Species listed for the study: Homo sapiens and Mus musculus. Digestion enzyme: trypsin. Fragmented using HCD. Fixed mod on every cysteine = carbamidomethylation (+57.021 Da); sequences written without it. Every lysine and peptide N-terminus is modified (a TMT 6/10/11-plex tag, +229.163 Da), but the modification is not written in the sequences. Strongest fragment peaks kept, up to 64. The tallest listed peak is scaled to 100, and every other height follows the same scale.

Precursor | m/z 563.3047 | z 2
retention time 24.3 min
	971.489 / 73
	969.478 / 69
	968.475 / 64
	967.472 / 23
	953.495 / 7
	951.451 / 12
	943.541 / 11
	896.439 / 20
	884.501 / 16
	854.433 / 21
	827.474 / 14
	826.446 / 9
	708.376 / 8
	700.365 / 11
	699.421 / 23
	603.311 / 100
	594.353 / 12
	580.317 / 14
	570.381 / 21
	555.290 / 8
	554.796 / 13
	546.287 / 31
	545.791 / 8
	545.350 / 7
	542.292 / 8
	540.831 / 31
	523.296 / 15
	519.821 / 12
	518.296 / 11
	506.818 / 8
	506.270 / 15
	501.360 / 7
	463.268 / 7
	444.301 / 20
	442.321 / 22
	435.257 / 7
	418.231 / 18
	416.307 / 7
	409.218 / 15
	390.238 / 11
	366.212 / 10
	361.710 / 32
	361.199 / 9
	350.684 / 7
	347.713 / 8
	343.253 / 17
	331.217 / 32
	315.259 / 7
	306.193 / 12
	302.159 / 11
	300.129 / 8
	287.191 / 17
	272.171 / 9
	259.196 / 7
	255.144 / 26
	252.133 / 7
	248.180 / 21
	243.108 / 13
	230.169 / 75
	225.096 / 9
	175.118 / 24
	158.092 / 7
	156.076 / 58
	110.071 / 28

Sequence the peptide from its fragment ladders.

Taking the precursor at m/z 563.3047 with its charge of 2+, we get a neutral mass of 1124.595 Da.

Reading the y ions from the C-terminus, with water plus a proton (19.018) as the start:
y1 175.118: +156.100 = R
y2 272.171: +97.053 = P
y 523.296: +251.125 = a gap, not read here
y 580.317: +57.021 = G
y 708.376: +128.059 = Q
Taking the last y ion from MH+ leaves 417.23 = a gap (could be G + M, or S + T, after taking off the terminal +229.16, in either order)

b ladder, read from the N-terminal end, beginning with a proton (1.007):
b1 287.191: +286.184 = G with the terminal +229.16
b2 418.231: +131.040 = M
b3 546.287: +128.056 = Q
b4 603.311: +57.024 = G
b5 700.365: +97.054 = P
b7 854.433: +154.068 = a gap (could be G + P, in either order)
Delta (MH+ - H2O - last b): 253.16 = a gap (could be P + R, in either order)

Together the steps give GMQGP[154.068 Da]PR, with each open stretch written as its mass.

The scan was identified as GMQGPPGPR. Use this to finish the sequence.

154.068: PG, 154.074 by calculation
Total: 1124.596 Da calculated, 1124.595 Da from the precursor.

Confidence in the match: secure
Annotated peaks: 158.092 y1-17, 175.118 y1, 230.169 whole tag, 252.133 internal GPP, 255.144 y2-17, 259.196 a1, 272.171 y2, 287.191 b1, 390.238 a2, 409.218 y4-17, 418.231 b2, 506.270 y5-17, 518.296 a3, 523.296 y5, 546.287 b3, 554.796 p-17^2+, 580.317 y6, 603.311 b4, 700.365 b5, 708.376 y7, 826.446 a7, 854.433 b7